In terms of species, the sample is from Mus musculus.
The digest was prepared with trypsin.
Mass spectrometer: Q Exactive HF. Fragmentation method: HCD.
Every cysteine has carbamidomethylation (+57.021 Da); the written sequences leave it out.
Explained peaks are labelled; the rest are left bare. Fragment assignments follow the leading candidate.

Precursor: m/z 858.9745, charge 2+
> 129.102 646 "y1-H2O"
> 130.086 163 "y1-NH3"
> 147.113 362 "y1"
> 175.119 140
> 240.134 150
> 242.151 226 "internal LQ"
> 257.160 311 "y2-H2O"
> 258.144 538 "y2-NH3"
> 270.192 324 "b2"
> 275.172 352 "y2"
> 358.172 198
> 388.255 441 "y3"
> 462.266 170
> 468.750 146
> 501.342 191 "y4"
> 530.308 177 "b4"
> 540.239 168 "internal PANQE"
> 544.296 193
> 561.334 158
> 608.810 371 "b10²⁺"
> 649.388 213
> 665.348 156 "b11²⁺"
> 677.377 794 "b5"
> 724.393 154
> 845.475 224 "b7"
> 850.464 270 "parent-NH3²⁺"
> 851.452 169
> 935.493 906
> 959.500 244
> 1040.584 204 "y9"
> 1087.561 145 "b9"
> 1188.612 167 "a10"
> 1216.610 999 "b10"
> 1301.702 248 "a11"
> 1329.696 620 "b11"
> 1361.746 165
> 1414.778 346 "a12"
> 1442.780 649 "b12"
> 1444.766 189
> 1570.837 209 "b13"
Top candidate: RIPYFPANQEILQK (0.99)
Chemical formula: C80H125N21O21
Calculated monoisotopic mass: 1715.9359 Da
Precursor mass error: -0.8 ppm
Bond coverage: 9 of 13
From protein: Adenylosuccinate synthetase isozyme 1 (Adss1, P28650)
Position in protein: 385-398